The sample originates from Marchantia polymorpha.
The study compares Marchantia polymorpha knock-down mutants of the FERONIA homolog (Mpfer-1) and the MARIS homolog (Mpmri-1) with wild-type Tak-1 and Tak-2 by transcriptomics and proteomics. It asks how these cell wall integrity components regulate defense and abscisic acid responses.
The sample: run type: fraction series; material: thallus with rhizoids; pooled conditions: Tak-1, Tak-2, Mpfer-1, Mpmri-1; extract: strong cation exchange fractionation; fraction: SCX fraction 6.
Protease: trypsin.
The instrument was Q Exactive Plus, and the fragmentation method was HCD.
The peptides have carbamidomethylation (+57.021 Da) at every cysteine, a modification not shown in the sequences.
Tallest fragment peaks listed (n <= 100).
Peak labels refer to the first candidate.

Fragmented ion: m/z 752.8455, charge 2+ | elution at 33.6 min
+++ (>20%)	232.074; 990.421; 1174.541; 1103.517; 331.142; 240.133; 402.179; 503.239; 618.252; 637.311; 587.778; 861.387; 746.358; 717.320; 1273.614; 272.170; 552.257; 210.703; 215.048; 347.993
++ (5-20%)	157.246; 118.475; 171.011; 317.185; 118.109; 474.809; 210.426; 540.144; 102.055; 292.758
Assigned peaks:
| m/z | ion |
|---|---|
| 102.055 | immonium E |
| 232.074 | b2 |
| 272.170 | y2 |
| 331.142 | b3 |
| 402.179 | b4 |
| 503.239 | y4 |
| 552.257 | y9++ |
| 587.778 | y10++ |
| 637.311 | y11++ |
| 717.320 | y12++ |
| 746.358 | y6 |
| 861.387 | y7 |
| 990.421 | y8 |
| 1103.517 | y9 |
| 1174.541 | y10 |
| 1273.614 | y11 |
Putative IDs: {"ACVALEDKDCAPR": "confident, 99%"}
Molecular formula: C60H101N19O22S2
Precursor mass error: -3.0 ppm
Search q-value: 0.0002
Measured neutral mass: 1503.676 Da